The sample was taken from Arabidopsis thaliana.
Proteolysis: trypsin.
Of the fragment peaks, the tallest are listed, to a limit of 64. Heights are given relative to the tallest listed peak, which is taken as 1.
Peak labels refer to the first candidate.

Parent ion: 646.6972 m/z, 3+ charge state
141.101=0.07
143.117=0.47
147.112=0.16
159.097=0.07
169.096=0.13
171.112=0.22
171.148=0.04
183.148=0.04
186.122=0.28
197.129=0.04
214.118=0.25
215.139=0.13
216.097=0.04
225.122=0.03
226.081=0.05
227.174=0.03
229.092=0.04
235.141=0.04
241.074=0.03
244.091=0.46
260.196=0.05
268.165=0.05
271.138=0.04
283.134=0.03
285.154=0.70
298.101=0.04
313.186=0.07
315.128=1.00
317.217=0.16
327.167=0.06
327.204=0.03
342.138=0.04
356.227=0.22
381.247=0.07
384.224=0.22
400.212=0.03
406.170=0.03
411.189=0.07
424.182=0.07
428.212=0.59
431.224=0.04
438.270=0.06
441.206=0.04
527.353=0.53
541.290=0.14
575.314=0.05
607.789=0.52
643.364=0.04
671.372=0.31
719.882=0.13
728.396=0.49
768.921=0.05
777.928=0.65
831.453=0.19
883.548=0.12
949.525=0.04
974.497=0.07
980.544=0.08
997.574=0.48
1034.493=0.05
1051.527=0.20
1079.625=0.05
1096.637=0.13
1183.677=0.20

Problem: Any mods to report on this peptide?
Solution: None to report.

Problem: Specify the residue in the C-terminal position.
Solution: Lysine, i.e. K.

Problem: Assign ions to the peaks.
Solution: 147.112 -> y1 | 260.196 -> y2 | 317.217 -> y3 | 527.353 -> y5 | 997.574 -> y10 | 1096.637 -> y11 | 1183.677 -> y12 | 671.372 -> y14++ | 728.396 -> y15++ | 777.928 -> y16++ | 171.112 -> b2 | 285.154 -> b3 | 384.224 -> b4 | 980.544 -> y10-NH3 | 1079.625 -> y11-NH3 | 719.882 -> y15-NH3++ | 768.921 -> y16-H2O++ | 143.117 -> a2 | 356.227 -> a4 | 186.122 -> int. GK | 214.118 -> int. NV | 229.092 -> int. NN | 268.165 -> int. PLG | 271.138 -> int. VNG | 313.186 -> int. NVV | 327.204 -> int. INV | 381.247 -> int. PLGI

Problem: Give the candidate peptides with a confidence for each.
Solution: GINVVNGTSVNNGGKPLGIK, 99%